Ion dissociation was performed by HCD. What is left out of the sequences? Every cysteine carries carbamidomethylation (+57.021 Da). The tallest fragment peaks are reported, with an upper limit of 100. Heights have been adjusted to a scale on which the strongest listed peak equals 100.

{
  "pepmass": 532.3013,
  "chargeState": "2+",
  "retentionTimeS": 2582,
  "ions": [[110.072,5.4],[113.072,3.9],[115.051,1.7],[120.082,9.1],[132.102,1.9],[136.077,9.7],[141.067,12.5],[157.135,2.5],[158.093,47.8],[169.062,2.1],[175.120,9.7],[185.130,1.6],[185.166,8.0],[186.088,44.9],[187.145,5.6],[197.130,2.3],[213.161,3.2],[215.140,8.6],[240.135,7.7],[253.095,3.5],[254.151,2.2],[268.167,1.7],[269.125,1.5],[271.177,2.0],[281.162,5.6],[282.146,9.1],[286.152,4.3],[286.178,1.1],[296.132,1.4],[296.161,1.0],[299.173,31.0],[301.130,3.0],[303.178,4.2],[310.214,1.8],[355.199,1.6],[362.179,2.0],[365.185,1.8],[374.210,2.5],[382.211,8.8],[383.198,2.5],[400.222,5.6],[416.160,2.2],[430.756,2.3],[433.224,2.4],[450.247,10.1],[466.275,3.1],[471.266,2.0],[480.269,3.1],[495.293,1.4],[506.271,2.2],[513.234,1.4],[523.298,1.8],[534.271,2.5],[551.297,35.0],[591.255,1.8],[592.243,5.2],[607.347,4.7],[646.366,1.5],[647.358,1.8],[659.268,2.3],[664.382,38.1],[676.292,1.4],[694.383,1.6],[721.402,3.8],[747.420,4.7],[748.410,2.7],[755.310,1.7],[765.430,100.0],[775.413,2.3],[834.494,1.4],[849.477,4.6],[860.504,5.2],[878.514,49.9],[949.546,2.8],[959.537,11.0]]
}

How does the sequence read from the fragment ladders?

The neutral mass is 1062.588 Da for the 2+ precursor at m/z 532.3013.

y-ion series, C-terminus onward, starting at 19.018 (water plus a proton):
y1 175.120: +156.102 = R
y2 303.178: +128.058 = Q
y3 450.247: +147.069 = F
y4 551.297: +101.050 = T
y5 664.382: +113.085 = L/I
y6 765.430: +101.048 = T
y7 878.514: +113.084 = L/I
y8 949.546: +71.032 = A
From the last y ion to the whole peptide (MH+): 114.05 = N

b ladder from the N-terminus, baseline proton = 1.007:
b2 186.088: +185.081 = a gap that may be A + N, or G + Q (this step gives no order)
b3 299.173: +113.085 = L/I
b4 400.222: +101.049 = T

The matching sequence is NALTLTFQR, which has a calculated mass of 1062.582 Da. The steps do not tell L from I, so the letters chosen there are not shown by the ladders.

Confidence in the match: 0.99
Fragment ions:
m/z 175.12: y(1)+
m/z 303.18: y(2)+
m/z 450.25: y(3)+
m/z 551.30: y(4)+
m/z 664.38: y(5)+
m/z 765.43: y(6)+
m/z 878.51: y(7)+
m/z 949.55: y(8)+
m/z 186.09: b(2)+
m/z 299.17: b(3)+
m/z 400.22: b(4)+
m/z 286.15: y(2)-NH3+
m/z 433.22: y(3)-NH3+
m/z 534.27: y(4)-NH3+
m/z 646.37: y(5)-H2O+
m/z 647.36: y(5)-NH3+
m/z 747.42: y(6)-H2O+
m/z 374.21: y(6)-H2O++
m/z 860.50: y(7)-H2O+
m/z 430.76: y(7)-H2O++
m/z 466.28: y(8)-H2O++
m/z 169.06: b(2)-NH3+
m/z 281.16: b(3)-H2O+
m/z 282.15: b(3)-NH3+
m/z 382.21: b(4)-H2O+
m/z 383.20: b(4)-NH3+
m/z 495.29: b(5)-H2O+
m/z 158.09: a(2)+
m/z 271.18: a(3)+
m/z 523.30: precursor-H2O++
m/z 157.14: internal AL-CO
m/z 185.13: internal AL
m/z 187.15: internal LT-CO
m/z 197.13: internal LT-H2O
m/z 215.14: internal LT
m/z 268.17: internal ALT-H2O
m/z 286.18: internal ALT
m/z 120.08: imm(F)